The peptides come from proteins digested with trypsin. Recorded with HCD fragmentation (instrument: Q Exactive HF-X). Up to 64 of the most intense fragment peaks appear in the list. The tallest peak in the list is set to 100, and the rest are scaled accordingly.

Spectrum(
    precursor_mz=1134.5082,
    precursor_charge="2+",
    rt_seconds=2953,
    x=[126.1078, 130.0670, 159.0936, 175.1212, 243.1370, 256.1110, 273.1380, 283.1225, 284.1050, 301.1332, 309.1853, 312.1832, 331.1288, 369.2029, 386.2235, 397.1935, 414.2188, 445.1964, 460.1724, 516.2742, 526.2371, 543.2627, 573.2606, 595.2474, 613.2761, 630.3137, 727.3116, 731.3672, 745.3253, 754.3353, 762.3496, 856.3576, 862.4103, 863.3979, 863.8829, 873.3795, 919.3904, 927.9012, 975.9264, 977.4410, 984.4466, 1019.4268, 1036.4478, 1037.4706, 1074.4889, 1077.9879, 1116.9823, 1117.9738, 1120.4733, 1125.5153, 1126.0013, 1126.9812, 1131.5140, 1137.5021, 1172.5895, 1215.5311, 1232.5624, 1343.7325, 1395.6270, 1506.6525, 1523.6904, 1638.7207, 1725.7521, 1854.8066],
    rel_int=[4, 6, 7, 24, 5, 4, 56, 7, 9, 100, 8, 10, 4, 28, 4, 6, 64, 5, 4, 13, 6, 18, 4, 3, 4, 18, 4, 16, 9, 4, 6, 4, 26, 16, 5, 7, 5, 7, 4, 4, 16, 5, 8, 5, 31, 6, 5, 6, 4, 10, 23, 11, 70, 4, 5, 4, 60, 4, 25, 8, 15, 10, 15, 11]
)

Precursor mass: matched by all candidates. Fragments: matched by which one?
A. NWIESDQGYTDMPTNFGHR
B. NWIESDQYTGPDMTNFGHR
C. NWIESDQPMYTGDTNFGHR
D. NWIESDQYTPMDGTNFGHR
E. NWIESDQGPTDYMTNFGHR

Option B, NWIESDQYTGPDMTNFGHR.

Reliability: high
Interpreted peaks: 175.1212 y1; 312.1832 y2; 369.2029 y3; 516.2742 y4; 630.3137 y5; 731.3672 y6; 862.4103 y7; 977.4410 y8; 1074.4889 y9; 1131.5140 y10; 1232.5624 y11; 1395.6270 y12; 1523.6904 y13; 762.3496 y13++; 1638.7207 y14; 1725.7521 y15; 1854.8066 y16; 927.9012 y16++; 984.4466 y17++; 301.1332 b2; 414.2188 b3; 543.2627 b4; 745.3253 b6; 873.3795 b7; 1036.4478 b8; 1137.5021 b9; 1215.5311 y11-NH3; 1506.6525 y13-NH3; 919.3904 y16-NH3++; 975.9264 y17-NH3++; 283.1225 b2-H2O; 284.1050 b2-NH3; 397.1935 b3-NH3; 526.2371 b4-NH3; 727.3116 b6-H2O; 856.3576 b7-NH3; 1019.4268 b8-NH3; 1120.4733 b9-NH3; 273.1380 a2; 386.2235 a3; 1126.0013 precursor-NH3++; 243.1370 int IE; 331.1288 int SDQ; 445.1964 int IESD; 460.1724 int ESDQ; 159.0936 imm(W)